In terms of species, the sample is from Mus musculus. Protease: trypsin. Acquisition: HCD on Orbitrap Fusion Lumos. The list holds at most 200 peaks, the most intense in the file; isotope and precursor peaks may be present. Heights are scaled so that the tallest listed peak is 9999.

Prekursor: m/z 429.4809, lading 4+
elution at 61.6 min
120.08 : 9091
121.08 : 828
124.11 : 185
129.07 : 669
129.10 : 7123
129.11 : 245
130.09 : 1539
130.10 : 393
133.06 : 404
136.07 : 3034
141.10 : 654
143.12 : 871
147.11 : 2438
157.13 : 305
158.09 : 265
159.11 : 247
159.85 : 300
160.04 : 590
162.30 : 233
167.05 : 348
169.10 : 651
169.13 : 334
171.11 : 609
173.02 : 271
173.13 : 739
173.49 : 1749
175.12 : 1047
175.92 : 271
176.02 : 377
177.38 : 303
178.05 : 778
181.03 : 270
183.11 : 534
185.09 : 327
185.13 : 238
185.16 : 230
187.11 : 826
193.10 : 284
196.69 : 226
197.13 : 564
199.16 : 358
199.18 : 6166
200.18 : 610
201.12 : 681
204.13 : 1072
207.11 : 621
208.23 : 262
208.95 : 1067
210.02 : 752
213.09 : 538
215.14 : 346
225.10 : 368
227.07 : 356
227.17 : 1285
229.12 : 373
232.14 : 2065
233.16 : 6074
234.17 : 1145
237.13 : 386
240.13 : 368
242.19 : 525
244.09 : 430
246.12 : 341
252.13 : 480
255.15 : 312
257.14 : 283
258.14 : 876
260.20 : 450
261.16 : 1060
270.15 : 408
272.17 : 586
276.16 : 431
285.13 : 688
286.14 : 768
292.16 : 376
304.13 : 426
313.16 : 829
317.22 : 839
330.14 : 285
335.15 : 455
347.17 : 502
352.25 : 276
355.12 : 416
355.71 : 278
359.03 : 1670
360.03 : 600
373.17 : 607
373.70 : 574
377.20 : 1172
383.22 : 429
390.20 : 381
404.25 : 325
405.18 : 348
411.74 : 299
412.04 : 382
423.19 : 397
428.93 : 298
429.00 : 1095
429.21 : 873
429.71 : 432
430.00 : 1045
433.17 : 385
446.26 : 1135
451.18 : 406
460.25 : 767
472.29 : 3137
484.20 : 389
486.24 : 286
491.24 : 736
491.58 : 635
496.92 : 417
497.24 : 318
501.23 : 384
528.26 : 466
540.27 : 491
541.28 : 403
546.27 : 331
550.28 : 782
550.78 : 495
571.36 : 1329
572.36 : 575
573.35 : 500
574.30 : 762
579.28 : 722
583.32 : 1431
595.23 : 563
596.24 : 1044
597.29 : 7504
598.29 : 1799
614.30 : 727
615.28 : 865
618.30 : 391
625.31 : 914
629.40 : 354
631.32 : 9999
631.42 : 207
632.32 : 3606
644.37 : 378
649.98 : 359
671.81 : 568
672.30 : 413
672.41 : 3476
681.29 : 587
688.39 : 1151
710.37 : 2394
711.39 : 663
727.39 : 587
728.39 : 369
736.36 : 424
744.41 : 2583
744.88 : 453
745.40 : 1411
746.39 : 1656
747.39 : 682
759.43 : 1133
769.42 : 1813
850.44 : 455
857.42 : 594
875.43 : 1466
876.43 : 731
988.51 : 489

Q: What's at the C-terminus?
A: K = lysine.

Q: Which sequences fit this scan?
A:
- LIKEDQIEYHEGLK, probability 99%

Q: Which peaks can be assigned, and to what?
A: 129.10 (y1-H2O); 130.09 (y1-NH3); 130.10 (y1-H2O 13C); 136.07 (Imm-Y); 147.11 (y1); 159.11 (y3++); 169.13 (b3-H2O++); 199.18 (a2); 200.18 (a2 13C); 227.17 (b2); 242.19 (y2-H2O); 260.20 (y2); 292.16 (y5++); 317.22 (y3); 373.17 (int KED); 373.70 (y6++); 411.74 (b7-H2O++); 446.26 (y4); 486.24 (y8-NH3++); 496.92 (y12+++); 501.23 (int KEDQ); 550.28 (y9-NH3++); 550.78 (y9-NH3++ 13C); 583.32 (y5); 671.81 (y11-H2O++); 672.30 (y11-NH3++); 710.37 (b6-NH3); 727.39 (b6); 736.36 (y12-NH3++); 744.88 (y12++); 746.39 (y6); 747.39 (y6 13C); 857.42 (y7-H2O); 875.43 (y7); 876.43 (y7 13C); 988.51 (y8)

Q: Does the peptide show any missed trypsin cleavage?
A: 1: after K3.

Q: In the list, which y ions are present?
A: y1, y2, y3, y4, y5, y6, y7, y8 and y12.